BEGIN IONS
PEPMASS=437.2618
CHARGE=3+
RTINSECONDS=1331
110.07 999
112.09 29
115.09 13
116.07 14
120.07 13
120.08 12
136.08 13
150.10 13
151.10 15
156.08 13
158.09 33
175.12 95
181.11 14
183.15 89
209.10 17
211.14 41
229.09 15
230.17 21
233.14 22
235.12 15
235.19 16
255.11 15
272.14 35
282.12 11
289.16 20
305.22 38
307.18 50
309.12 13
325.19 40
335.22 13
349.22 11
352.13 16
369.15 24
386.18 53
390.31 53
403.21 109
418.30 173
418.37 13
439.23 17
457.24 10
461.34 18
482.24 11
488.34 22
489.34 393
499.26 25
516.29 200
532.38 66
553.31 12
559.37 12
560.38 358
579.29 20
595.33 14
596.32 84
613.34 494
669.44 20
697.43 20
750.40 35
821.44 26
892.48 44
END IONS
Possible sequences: {"[TMTpro]-LAAHPLNNR": "confident, 99%"}
Mods: a TMTpro tag on the N-terminus; Chemical formula: C51[13C]7H97N17[15N]2O15; Monoisotopic mass: 1308.7587 Da; Error: +3.7 ppm; From protein: DmX-like protein 2 (Dmxl2, Q8BPN8); Position in protein: 2366-2374; Protein's organism: Mus musculus; Neutral mass: 1308.764 Da; Stretches of unproven order: none
Assigned peaks: 110.07 immonium H; 112.09 immonium R-NH3; 158.09 y1-NH3; 175.12 y1; 181.11 int AH-CO; 183.15 int PL-CO; 209.10 int AH; 211.14 int PL; 229.09 int NN; 235.12 int HP; 272.14 y2-NH3; 289.16 y2; 305.22 whole tag; 307.18 y5²⁺; 325.19 int PLN; 349.22 b4²⁺; 386.18 y3-NH3; 390.31 a1; 403.21 y3; 418.30 b1; 439.23 int PLNN; 461.34 a2; 489.34 b2; 499.26 y4-NH3; 516.29 y4; 532.38 a3; 560.38 b3; 596.32 y5-NH3; 613.34 y5; 669.44 a4; 697.43 b4; 750.40 y6; 821.44 y7; 892.48 y8

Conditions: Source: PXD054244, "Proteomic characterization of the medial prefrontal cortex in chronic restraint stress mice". Sample from Mus musculus. Digestion protease: trypsin. The peptides were measured on Orbitrap Fusion Lumos.